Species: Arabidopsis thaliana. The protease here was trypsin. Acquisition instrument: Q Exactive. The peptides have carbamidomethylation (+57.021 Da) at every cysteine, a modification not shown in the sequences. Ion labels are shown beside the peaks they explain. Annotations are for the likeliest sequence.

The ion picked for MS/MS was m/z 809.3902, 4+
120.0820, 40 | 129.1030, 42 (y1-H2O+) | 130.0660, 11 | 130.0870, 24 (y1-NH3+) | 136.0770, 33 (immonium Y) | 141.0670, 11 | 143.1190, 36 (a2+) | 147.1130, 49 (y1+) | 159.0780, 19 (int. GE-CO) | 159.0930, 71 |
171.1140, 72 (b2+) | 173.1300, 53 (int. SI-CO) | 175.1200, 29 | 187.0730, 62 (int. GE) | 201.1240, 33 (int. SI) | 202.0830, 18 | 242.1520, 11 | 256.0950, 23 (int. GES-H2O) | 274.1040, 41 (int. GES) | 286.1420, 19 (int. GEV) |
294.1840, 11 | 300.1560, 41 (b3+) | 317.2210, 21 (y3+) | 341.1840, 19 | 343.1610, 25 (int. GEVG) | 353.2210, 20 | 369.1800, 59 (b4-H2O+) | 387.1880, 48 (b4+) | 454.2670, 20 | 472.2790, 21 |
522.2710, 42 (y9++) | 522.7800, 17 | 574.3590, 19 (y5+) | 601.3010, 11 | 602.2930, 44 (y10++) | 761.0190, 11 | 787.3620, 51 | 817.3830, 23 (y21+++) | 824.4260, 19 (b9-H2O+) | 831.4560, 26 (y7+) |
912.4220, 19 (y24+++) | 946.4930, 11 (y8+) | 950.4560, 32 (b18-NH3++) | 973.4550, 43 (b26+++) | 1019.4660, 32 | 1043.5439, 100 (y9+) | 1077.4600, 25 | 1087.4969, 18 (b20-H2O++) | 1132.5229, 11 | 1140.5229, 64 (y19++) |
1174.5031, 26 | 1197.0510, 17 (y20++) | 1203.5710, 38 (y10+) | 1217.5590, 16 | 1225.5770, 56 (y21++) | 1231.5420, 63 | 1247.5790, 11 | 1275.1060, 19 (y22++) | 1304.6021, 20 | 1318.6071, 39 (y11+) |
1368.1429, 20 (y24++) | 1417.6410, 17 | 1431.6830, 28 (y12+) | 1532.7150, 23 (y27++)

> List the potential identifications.
- IGESIGEVGIGYDHNYVLDCPDQEKEGLK, secure

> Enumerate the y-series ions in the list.
y1, y3, y5, y7, y8, y9, y10, y11, y12, y19, y20, y21, y22, y24 and y27.

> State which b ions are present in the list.
b2, b3, b4 and b26.

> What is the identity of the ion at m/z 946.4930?
m/z: 946.4930 | Ion: y8+ | Description: the last 8 residues (DQEKEGLK), charge 1+